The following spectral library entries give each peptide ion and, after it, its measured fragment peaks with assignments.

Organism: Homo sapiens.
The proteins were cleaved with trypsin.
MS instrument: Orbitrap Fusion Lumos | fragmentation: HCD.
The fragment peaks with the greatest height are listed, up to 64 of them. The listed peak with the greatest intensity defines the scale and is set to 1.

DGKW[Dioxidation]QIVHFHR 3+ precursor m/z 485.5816
<peaks>
* 808.458 0.23 (y6)
* 800.451 0.30
* 760.362 0.11 (b6)
* 751.871 0.09
* 695.373 0.35 (y5)
* 692.408 0.15
* 687.415 0.17
* 655.367 0.18
* 647.278 0.13 (b5)
* 620.826 0.11
* 616.378 0.17
* 603.970 0.09
* 596.305 0.88 (y4)
* 580.814 0.09
* 577.796 0.23 (y8^2)
* 523.270 0.10
* 517.309 0.37
* 479.578 0.17 (precursor-18^3)
* 468.762 0.09 (y7^2)
* 459.757 0.13
* 459.246 0.60 (y3)
* 456.216 0.13
* 453.238 0.09
* 447.239 0.34 (y10^3)
* 441.244 0.10
* 436.710 0.09
* 432.282 0.10
* 428.231 0.10 (y9^3)
* 422.556 0.09
* 409.231 0.17
* 408.199 0.14
* 404.225 0.17
* 366.688 0.09
* 348.190 0.11 (y5^2)
* 312.178 0.20 (y2)
* 298.656 0.31 (y4^2)
* 298.140 0.12
* 251.150 0.10
* 244.165 0.13
* 233.165 0.10
* 230.113 0.10
* 187.144 0.14
* 186.124 0.09
* 185.127 0.12
* 178.242 0.37
* 175.119 0.62 (y1)
* 173.128 0.09
* 171.113 0.13
* 149.249 0.09
* 149.247 0.09
* 149.241 0.11
* 149.232 0.15
* 149.224 0.25
* 149.215 0.39
* 149.207 0.52
* 149.199 0.34
* 149.191 0.22
* 149.183 0.13
* 149.174 0.11
* 147.113 0.14
* 143.118 0.31
* 136.076 0.28
* 130.086 0.10
* 129.102 1.00
</peaks>
Probability: 90%

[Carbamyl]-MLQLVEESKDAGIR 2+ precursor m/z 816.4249
<peaks>
* 1431.666 0.20
* 1344.707 0.22 (y12)
* 1284.599 0.15
* 1216.650 0.64 (y11)
* 1169.572 0.14
* 1103.566 1.00 (y10)
* 1004.499 0.95 (y9)
* 1002.500 0.13
* 1002.166 0.17
* 1001.833 0.21
* 959.152 0.17
* 958.819 0.15
* 921.459 0.12
* 921.125 0.15
* 919.981 0.18
* 887.442 0.15
* 875.457 0.35 (y8)
* 807.909 0.24 (precursor-17^2)
* 807.486 0.21
* 794.920 0.43
* 764.959 0.11
* 746.414 0.28 (y7)
* 745.388 0.10
* 734.891 0.14
* 729.400 0.32 (y13^2)
* 672.858 0.14 (y12^2)
* 664.344 0.11 (y12-17^2)
* 663.854 0.12 (y12-18^2)
* 628.348 0.12 (b5)
* 608.829 0.19 (y11^2)
* 573.851 0.15
* 531.325 0.16
* 531.287 0.12 (y5)
* 529.279 0.38 (b4)
* 416.261 0.27 (y4)
* 416.196 0.41 (b3)
* 373.190 0.15
* 355.069 0.09
* 345.176 0.09 (int. ESK)
* 305.164 0.12
* 288.137 0.26 (b2)
* 280.140 0.15
* 243.133 0.13
* 242.149 0.44 (int. LQ)
* 228.134 0.09
* 226.118 0.11
* 217.081 0.10 (int. ES)
* 216.134 0.10 (int. SK)
* 215.139 0.18
* 201.123 0.27
* 200.139 0.11
* 197.128 0.15
* 187.144 0.11
* 187.107 0.19
* 185.164 0.16
* 178.244 0.62
* 178.239 0.60
* 175.119 0.41 (y1)
* 175.053 0.28 (b1)
* 173.128 0.44
* 159.091 0.14
* 147.112 0.18
* 147.058 0.11 (a1)
* 136.075 0.42
</peaks>
Probability: 90%

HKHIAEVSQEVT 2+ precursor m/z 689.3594
<peaks>
* 1159.582 0.18 (b10)
* 1030.539 0.10 (b9)
* 976.892 0.04
* 923.900 0.03
* 902.483 0.05 (b8)
* 894.428 0.03
* 884.473 0.04 (b8-18)
* 817.334 0.03
* 815.450 0.16 (b7)
* 797.438 0.03 (b7-18)
* 781.817 0.03
* 753.398 0.08
* 716.382 0.07 (b6)
* 683.623 0.03
* 680.358 0.06 (precursor-18^2)
* 667.959 0.05
* 642.368 0.03
* 630.266 0.03
* 629.829 0.40 (b11^2)
* 625.323 0.04
* 621.316 0.05 (b11-17^2)
* 620.823 0.06 (y11^2)
* 615.832 0.14
* 607.318 0.05
* 587.339 0.04 (b5)
* 580.295 1.00 (b10^2)
* 571.782 0.07 (b10-17^2)
* 571.290 0.09 (b10-18^2)
* 566.298 0.14
* 557.785 0.03
* 551.105 0.03
* 530.761 0.07
* 516.303 0.05 (b4)
* 515.774 0.25 (b9^2)
* 506.769 0.07 (b9-18^2)
* 496.214 0.03
* 472.910 0.03
* 460.258 0.07
* 454.900 0.03
* 451.745 0.03 (b8^2)
* 448.721 0.04
* 444.208 0.07 (int. EVSQ)
* 408.229 0.04 (b7^2)
* 404.693 0.03
* 395.689 0.03
* 377.203 0.06
* 367.172 0.03
* 360.913 0.04
* 357.176 0.03 (int. QEV)
* 345.140 0.07 (int. SQE)
* 310.150 0.03
* 279.133 0.03
* 266.161 0.07 (b2)
* 258.108 0.03 (int. QE)
* 229.118 0.03 (int. EV)
* 219.134 0.06 (y2)
* 216.097 0.05 (int. SQ)
* 201.123 0.05 (y2-18)
* 195.087 0.03
* 187.144 0.04
* 178.242 0.27
* 156.076 0.09
* 129.102 0.09
* 120.065 0.03 (y1)
</peaks>
Probability: 99%

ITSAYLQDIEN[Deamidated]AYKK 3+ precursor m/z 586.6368
<peaks>
* 1222.629 0.10 (y10)
* 1109.546 0.16 (y9)
* 1092.519 0.08 (y9-17)
* 1091.535 0.03 (y9-18)
* 981.487 0.18 (y8)
* 966.462 0.04
* 930.430 0.23
* 929.426 0.04
* 927.516 0.04
* 866.461 0.08 (y7)
* 826.950 0.14
* 826.448 0.10
* 825.389 0.04
* 822.909 0.16 (y14^2)
* 784.430 0.09
* 772.385 0.24 (y13^2)
* 765.824 0.07
* 753.377 0.13 (y6)
* 750.921 1.00
* 750.419 0.97
* 741.911 0.04
* 728.869 0.09 (y12^2)
* 703.380 0.05
* 702.394 0.11
* 701.893 0.10
* 693.350 0.10 (y11^2)
* 656.372 0.05
* 645.351 0.24
* 624.335 0.11 (y5)
* 611.819 0.06 (y10^2)
* 594.828 0.12
* 578.362 0.07
* 577.870 0.10
* 569.357 0.04
* 512.246 0.04
* 509.308 0.08 (y4)
* 438.271 0.04 (y3)
* 422.240 0.04
* 349.183 0.04
* 337.150 0.04
* 329.182 0.05
* 327.202 0.04
* 322.140 0.11 (int. SAY)
* 284.160 0.03 (b3-18)
* 275.208 0.03 (y2)
* 272.172 0.07
* 249.160 0.04
* 244.093 0.05
* 242.150 0.20
* 242.113 0.03
* 240.098 0.12
* 225.123 0.06
* 215.139 0.14 (b2)
* 212.103 0.39
* 201.123 0.04
* 199.180 0.06
* 197.128 0.04 (b2-18)
* 187.144 0.18 (a2)
* 178.241 0.11
* 175.119 0.11
* 169.061 0.04
* 159.092 0.03
* 147.113 0.07 (y1)
* 142.123 0.07
</peaks>
Probability: 99%